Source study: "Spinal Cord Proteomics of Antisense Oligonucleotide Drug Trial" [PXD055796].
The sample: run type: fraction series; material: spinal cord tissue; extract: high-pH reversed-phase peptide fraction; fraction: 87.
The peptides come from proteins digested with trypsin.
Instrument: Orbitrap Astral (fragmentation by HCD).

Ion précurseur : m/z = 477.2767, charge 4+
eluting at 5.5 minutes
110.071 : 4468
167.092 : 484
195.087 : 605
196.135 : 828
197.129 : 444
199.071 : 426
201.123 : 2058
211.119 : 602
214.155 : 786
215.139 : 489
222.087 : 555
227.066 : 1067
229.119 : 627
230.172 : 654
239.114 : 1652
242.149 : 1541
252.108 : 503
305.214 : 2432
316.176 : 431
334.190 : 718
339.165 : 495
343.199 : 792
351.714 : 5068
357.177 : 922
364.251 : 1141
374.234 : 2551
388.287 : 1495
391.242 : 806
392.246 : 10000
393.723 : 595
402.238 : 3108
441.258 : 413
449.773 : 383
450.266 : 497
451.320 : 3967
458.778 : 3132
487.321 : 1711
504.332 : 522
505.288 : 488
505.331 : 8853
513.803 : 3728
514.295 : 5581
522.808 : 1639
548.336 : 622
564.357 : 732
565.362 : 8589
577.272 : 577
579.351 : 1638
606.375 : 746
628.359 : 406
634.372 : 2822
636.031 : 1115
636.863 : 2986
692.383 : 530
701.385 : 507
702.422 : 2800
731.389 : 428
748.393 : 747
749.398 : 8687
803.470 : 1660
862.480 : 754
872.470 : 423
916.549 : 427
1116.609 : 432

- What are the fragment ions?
  110.071 (Imm-H); 197.129 (int. LT-H2O); 201.123 (int. DL-CO); 211.119 (int. TH-CO); 214.155 (int. LQ-CO); 215.139 (int. LT); 229.119 (int. DL); 239.114 (int. TH); 242.149 (int. LQ); 252.108 (int. HN); 305.214 (tag ion); 343.199 (y3-NH3++); 351.714 (y3++); 357.177 (int. DLQ); 364.251 (a1); 392.246 (b1); 393.723 (y4-NH3++); 402.238 (y4++); 449.773 (y5-H2O++); 450.266 (y5-NH3++); 451.320 (y1); 458.778 (y5++); 487.321 (b2-H2O); 505.331 (b2); 513.803 (y6-H2O++); 514.295 (y6-NH3++); 522.808 (y6++); 548.336 (y2-NH3); 565.362 (y2); 579.351 (y7++); 606.375 (a3); 634.372 (b3); 636.031 (precursor+++); 636.863 (y8++); 692.383 (y9-H2O++); 701.385 (y9++); 702.422 (y3); 731.389 (b4-H2O); 749.398 (b4); 803.470 (y4); 862.480 (b5); 916.549 (y5)

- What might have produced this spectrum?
  [+304.2071]-SLEDLQLTHNK[+304.2071] (99%)

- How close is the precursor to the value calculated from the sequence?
  Theory gives m/z 477.2777; the error is then -2.1 ppm.